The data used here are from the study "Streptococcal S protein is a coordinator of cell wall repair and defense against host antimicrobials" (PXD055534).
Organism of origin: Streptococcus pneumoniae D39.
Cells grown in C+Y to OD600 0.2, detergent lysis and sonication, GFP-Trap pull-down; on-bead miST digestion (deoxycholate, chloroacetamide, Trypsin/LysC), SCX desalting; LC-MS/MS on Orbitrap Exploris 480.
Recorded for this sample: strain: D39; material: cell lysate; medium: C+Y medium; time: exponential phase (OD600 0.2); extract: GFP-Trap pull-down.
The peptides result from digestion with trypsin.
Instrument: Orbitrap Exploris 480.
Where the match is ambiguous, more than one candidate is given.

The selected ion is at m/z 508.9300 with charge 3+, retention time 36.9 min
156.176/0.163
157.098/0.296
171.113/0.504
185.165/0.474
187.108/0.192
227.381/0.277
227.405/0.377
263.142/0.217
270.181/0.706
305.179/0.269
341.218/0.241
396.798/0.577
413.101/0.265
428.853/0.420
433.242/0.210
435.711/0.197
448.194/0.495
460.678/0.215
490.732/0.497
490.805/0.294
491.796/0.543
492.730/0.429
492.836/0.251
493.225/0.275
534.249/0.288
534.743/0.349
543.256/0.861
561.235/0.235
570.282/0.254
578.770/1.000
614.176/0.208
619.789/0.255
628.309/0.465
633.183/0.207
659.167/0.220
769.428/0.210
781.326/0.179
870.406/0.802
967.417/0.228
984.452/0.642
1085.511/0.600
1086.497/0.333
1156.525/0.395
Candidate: VGIVATNGENHQSAK (prob. 99%)
Molecular formula: C63H105N21O23
Calculated monoisotopic mass: 1523.7692 Da
Precursor error: -0.7 ppm
Backbone bonds with an ion: 8 of 14
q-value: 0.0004
Species: Streptococcus pneumoniae
Order not shown by the fragments: V1-G2, G8-H11, S13-K15
Ions assigned:
156.176/0.163 "none"
157.098/0.296 "b2"
171.113/0.504 "internal GI"
185.165/0.474 "none"
187.108/0.192 "none"
227.381/0.277 "none"
227.405/0.377 "none"
263.142/0.217 "none"
270.181/0.706 "b3"
305.179/0.269 "y3"
341.218/0.241 "internal GIVA"
396.798/0.577 "none"
413.101/0.265 "none"
428.853/0.420 "none"
433.242/0.210 "y4"
435.711/0.197 "y8++"
448.194/0.495 "none"
460.678/0.215 "none"
490.732/0.497 "none"
490.805/0.294 "none"
491.796/0.543 "none"
492.730/0.429 "y9++"
492.836/0.251 "none"
493.225/0.275 "none"
534.249/0.288 "y10-H2O++"
534.743/0.349 "y10-NH3++"
543.256/0.861 "y10++"
561.235/0.235 "none"
570.282/0.254 "none"
578.770/1.000 "y11++"
614.176/0.208 "none"
619.789/0.255 "y12-NH3++"
628.309/0.465 "y12++"
633.183/0.207 "none"
659.167/0.220 "none"
769.428/0.210 "none"
781.326/0.179 "none"
870.406/0.802 "y8"
967.417/0.228 "y9-NH3"
984.452/0.642 "y9"
1085.511/0.600 "y10"
1086.497/0.333 "none"
1156.525/0.395 "y11"